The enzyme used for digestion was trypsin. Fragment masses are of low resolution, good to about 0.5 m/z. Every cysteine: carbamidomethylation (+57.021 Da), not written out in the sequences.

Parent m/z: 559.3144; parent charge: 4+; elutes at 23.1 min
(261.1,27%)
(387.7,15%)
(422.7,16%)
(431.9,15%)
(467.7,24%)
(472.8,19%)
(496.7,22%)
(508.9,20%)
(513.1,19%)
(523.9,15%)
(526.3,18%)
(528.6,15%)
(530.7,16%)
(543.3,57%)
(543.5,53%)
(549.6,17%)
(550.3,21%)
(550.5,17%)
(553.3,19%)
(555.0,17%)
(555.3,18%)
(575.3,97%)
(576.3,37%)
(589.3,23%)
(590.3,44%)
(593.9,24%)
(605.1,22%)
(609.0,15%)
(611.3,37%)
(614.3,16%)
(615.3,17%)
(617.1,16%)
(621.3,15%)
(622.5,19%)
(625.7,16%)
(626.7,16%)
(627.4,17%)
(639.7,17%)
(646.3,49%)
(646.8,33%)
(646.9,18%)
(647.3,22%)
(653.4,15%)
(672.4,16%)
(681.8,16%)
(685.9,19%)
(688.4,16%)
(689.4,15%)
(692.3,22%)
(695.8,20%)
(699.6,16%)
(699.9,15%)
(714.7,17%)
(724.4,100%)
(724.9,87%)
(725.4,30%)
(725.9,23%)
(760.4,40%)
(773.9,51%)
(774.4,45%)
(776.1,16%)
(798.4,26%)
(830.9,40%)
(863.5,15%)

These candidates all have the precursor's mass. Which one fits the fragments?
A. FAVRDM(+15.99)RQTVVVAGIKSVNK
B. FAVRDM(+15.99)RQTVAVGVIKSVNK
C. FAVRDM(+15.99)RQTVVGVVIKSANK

B, sequence FAVRDM(+15.99)RQTVAVGVIKSVNK.

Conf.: 99%
Peak identities:
m/z 261.1: y2
m/z 555.0: p-H2O⁴⁺
m/z 575.3: y5
m/z 576.3: y5 M+1
m/z 589.3: b5
m/z 611.3: b10²⁺
m/z 646.3: b11²⁺
m/z 688.4: y6
m/z 695.8: b12²⁺
m/z 724.4: b13²⁺
m/z 773.9: b14²⁺
m/z 830.9: b15²⁺